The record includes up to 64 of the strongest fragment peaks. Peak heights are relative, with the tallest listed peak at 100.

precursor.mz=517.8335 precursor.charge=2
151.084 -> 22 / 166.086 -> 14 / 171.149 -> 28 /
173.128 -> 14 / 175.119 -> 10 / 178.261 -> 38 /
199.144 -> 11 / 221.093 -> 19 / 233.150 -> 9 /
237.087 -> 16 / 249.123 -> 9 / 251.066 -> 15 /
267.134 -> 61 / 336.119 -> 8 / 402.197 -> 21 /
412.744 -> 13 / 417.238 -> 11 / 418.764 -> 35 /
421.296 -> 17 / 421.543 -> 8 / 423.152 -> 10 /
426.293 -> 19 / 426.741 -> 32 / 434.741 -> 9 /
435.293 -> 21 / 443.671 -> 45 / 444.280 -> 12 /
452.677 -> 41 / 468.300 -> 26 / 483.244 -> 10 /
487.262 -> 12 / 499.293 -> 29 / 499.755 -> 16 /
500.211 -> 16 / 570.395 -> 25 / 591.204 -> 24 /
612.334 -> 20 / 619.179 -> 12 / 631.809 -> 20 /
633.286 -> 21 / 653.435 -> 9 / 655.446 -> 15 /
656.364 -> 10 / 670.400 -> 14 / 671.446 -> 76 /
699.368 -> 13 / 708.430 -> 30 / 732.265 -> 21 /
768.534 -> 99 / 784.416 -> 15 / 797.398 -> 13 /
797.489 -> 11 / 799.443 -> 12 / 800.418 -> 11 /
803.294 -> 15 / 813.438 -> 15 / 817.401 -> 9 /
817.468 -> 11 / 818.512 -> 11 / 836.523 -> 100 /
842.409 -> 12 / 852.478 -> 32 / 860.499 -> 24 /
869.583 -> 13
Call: VVKKSLITF (confidence 99%)
Elemental formula: C50H87N11O12
Monoisotopic mass: 1033.6536 Da
Error: -1.1 ppm
Matched intensity: 35%
Bond coverage: 6 of 8
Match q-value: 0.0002
Source protein: Beta-parvin (PARVB, Q9HBI1)
Species: Homo sapiens
Peak annotations:
836.523 → y7
768.534 → b7
267.134 → y2
418.764 → y7++
708.430 → y6
171.149 → a2
468.300 → y8++
435.293 → b8++
426.293 → b8-H2O++
655.446 → b6
166.086 → y1
869.583 → b8
818.512 → y7-H2O
199.144 → b2
249.123 → y2-H2O

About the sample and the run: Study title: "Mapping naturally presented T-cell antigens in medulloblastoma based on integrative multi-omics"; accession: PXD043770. Sample organism: Homo sapiens. Sample conditions: material: brain tumor tissue; clinical group: medulloblastoma; extract: HLA class I immunoprecipitation (W6/32). A protease was not used on the sample before the peptides were measured. Mass spectrometer: Orbitrap Fusion Lumos. Fragmentation method: CID.